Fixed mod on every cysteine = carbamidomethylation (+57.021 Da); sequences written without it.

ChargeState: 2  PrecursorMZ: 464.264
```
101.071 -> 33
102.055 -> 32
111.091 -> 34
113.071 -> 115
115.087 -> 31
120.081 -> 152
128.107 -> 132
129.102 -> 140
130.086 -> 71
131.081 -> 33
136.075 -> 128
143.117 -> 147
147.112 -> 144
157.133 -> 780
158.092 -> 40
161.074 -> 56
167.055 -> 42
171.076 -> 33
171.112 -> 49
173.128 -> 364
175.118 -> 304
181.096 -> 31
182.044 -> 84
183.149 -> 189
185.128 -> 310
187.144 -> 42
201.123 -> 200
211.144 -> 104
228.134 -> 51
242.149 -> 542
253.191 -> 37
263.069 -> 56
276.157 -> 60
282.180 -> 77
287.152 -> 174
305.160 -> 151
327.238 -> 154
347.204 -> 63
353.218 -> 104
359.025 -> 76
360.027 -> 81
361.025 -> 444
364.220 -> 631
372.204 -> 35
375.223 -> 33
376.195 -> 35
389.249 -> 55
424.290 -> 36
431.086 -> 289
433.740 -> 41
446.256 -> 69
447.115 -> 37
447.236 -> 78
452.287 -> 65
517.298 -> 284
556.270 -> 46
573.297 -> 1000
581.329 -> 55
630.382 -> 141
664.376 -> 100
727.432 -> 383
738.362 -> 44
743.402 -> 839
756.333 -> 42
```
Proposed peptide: AIGLPETAR, confident, 98%
Modified residues: none | Chemical formula: C40H70N12O13 | Monoisotopic mass: 926.5185 Da | Matched intensity: 47% | Backbone bonds with an ion: 6 of 8 | Observed mass: 926.513 Da | Residues the ladder does not order: A1-I2, T7-A8
Peak annotations: 102.055: immonium E, 143.117: int(IG-CO), 157.133: a2, 158.092: y1-NH3, 171.112: int(IG), 175.118: y1, 183.149: int(LP-CO), 185.128: b2, 211.144: int(LP), 242.149: b3, 287.152: y5^2+, 347.204: y3, 372.204: y7^2+, 424.290: a5, 452.287: b5, 556.270: y5-NH3, 573.297: y5, 581.329: b6, 743.402: y7
Apparently also in the isolation window: VTPLAAVEK, charge 2, m/z 464.28; its peaks: 147.112: y1, 201.123: b2, 276.157: y2, 375.223: y3, 446.256: y4, 517.298: y5, 630.382: y6, 727.432: y7

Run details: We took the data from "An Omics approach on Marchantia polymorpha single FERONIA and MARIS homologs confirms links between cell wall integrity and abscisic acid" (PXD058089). The sample originates from Marchantia polymorpha. Conditions of this sample: run type: fraction series; material: thallus with rhizoids; pooled conditions: Tak-1, Tak-2, Mpfer-1, Mpmri-1; extract: strong cation exchange fractionation; fraction: SCX fraction 6. enzyme=trypsin. Acquisition details: instrument Q Exactive Plus, fragmentation HCD.